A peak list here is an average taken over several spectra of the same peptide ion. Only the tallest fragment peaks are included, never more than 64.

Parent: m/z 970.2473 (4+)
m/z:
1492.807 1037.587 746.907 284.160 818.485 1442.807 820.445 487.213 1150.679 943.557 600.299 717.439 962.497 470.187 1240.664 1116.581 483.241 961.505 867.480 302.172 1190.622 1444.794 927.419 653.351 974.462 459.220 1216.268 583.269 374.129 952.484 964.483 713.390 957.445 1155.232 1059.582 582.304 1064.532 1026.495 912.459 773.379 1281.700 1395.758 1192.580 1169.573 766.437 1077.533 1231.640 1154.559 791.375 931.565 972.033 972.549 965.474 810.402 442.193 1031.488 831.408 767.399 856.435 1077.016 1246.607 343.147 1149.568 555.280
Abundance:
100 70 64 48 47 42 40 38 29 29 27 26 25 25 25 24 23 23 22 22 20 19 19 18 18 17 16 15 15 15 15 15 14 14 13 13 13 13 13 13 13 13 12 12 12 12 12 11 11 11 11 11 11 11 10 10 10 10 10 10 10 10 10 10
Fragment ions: 717.439 y(7), 818.485 y(8) +T, 931.565 y(9) +L, 1442.807 y(15), 972.033 y(20)²⁺, 1116.581 y(23)²⁺ +DSS, 1240.664 y(25)²⁺ +TF, 374.129 b(4), 487.213 b(5) +I, 600.299 b(6) +I, 713.390 b(7) +L, 974.462 b(9) +NM(ox), 1231.640 y(25)-H2O²⁺, 1281.700 y(26)-NH3²⁺, 1395.758 y(28)-NH3²⁺, 470.187 b(5)-NH3, 582.304 b(6)-H2O, 583.269 b(6)-NH3, 810.402 b(8)-NH3, 957.445 b(9)-NH3, 459.220 a(5), 972.549 y(20)²⁺ iso1
Peptide candidates:
  SGDNIILNM(ox)PNNVTFDSSSATLKPAGANTLTGVAMVLK - probable
Monoisotopic mass: 3876.9601 Da | Share of listed intensity explained: 33% | Backbone bonds with an ion: 12 of 37 | From protein: Probable lipoprotein YiaD (yiaD, P37665) | Location: 102-139 | Species: Escherichia coli

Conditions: The origin of the sample is Escherichia coli. Acquired with HCD fragmentation.